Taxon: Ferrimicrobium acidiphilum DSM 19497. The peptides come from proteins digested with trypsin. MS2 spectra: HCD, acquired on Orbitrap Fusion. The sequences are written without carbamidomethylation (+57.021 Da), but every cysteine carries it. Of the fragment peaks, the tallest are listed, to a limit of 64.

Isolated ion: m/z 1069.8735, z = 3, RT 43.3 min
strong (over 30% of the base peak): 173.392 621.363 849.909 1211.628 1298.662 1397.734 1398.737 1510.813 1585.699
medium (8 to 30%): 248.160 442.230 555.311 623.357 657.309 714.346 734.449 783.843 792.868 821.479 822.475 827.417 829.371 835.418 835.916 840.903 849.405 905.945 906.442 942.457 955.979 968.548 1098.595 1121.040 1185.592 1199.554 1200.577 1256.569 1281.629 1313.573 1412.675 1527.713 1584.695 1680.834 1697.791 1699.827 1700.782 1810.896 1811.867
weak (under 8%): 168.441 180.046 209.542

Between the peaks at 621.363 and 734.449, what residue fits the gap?
The spacing of 113.086 matches leucine or isoleucine (L/I), whose residue mass is 113.084.

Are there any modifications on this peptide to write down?
No modifications to list.

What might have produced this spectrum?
{"AREELDDLQEGGVDGILVSNEFSLPYLTK": "99%"}

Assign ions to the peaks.
248.160 [y2], 621.363 [y5], 657.309 [b12 2+], 714.346 [b6], 734.449 [y6], 783.843 [b15-H2O 2+], 792.868 [b15 2+], 821.479 [y7], 822.475 [y7 iso1], 829.371 [b7], 840.903 [b16-NH3 2+], 849.405 [b16 2+], 849.909 [b16 2+ iso1], 905.945 [b17 2+], 906.442 [b17 2+ iso1], 942.457 [b8], 968.548 [y8], 1199.554 [b10], 1211.628 [y10], 1256.569 [b11], 1281.629 [y11-NH3], 1298.662 [y11], 1313.573 [b12], 1397.734 [y12], 1398.737 [y12 iso1], 1412.675 [b13], 1510.813 [y13], 1527.713 [b14], 1584.695 [b15], 1585.699 [b15 iso1], 1697.791 [b16], 1810.896 [b17]

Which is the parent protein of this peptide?
Putative sgc region protein SgcQ (sgcQ, A0A0D8FR08), residues 43 to 71.

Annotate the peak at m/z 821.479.
For m/z 821.479, the assignment is y7: the last 7 residues (SLPYLTK), charge 1+.